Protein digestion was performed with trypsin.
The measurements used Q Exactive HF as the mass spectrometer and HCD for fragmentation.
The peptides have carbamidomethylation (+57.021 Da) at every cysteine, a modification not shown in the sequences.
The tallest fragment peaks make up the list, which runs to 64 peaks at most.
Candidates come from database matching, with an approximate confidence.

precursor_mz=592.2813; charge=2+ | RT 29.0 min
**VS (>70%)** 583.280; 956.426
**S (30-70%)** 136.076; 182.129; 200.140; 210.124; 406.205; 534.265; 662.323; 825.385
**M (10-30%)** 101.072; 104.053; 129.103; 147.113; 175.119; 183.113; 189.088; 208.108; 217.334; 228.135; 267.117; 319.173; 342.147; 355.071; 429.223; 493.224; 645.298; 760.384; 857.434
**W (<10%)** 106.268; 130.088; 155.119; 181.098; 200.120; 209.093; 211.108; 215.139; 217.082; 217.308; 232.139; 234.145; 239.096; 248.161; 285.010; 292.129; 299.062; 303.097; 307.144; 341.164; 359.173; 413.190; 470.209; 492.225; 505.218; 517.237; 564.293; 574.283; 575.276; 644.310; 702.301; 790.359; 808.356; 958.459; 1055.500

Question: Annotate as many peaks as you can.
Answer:
175.119	y1+ +R
232.139	y2+ +G
319.173	y3+ +S
406.205	y4+ +S
534.265	y5+ +Q
662.323	y6+ +Q
825.385	y7+ +Y
413.190	y7++
956.426	y8+ +M
1055.500	y9+ +V
228.135	b2+ +QV
359.173	b3+ +M
517.237	y5-NH3+
644.310	y6-H2O+
645.298	y6-NH3+
808.356	y7-NH3+
470.209	y8-NH3++
210.124	b2-H2O+
211.108	b2-NH3+
341.164	b3-H2O+
342.147	b3-NH3+
505.218	b4-NH3+
101.072	a1+
200.140	a2+
583.280	parent-H2O++
292.129	int(YQ)
104.053	imm M
136.076	imm Y

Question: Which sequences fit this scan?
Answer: QVMYQQSSGR
Posterior probability: 0.99

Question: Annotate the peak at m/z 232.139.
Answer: m/z 232.139, ion y2+, the last 2 residues (GR), charge 1+.